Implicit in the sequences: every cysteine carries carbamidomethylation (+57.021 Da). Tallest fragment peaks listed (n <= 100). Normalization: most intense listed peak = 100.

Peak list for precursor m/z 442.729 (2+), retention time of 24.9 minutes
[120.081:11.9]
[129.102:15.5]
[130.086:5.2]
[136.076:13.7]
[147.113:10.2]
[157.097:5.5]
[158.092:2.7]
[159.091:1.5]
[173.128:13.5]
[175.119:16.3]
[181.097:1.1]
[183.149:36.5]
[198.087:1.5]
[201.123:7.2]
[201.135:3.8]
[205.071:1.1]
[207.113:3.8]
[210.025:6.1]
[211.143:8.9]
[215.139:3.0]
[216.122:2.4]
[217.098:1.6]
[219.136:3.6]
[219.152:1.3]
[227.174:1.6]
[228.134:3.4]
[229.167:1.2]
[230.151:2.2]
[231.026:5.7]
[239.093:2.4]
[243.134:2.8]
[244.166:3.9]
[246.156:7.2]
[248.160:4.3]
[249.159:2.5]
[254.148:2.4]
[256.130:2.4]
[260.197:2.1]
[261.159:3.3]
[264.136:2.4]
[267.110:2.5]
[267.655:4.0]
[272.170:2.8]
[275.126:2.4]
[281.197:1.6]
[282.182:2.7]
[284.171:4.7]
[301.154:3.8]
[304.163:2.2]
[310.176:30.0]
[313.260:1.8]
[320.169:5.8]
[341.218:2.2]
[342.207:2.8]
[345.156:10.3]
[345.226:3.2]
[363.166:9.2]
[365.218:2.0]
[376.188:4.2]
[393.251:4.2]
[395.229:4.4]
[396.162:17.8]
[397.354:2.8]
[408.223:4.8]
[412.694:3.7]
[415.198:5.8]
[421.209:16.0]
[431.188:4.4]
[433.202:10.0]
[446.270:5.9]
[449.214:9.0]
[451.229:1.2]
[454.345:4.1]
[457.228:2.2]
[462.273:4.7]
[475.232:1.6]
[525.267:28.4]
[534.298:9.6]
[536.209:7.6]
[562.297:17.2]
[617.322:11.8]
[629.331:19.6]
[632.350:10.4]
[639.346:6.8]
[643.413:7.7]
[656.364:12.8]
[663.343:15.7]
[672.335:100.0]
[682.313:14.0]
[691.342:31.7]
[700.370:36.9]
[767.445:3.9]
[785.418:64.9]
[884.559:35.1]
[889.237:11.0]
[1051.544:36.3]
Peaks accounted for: 700.370: y6 | 525.267: y4-NH3 | 629.331: y5 | 129.102: y1-H2O | 120.081: immonium F | 147.113: y1 | 157.097: a2 | 130.086: y1-NH3 | 395.229: y3 | 248.160: y2 | 228.134: a3 | 256.130: b3 | 230.151: y2-H2O
Candidates: {"SPASFFTK": "90%"}
Elemental formula: C42H61N9O12 | Matched intensity: 16% | Order taken from the database: S1-P2, S4-F5

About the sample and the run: Taxon: Chlamydomonas reinhardtii. Experimental condition: material: cells, membrane-enriched pellet; treatment: UV-B; time: 16 h; medium: High Salt Medium. The proteins had been digested by trypsin. MS used: Q Exactive HF.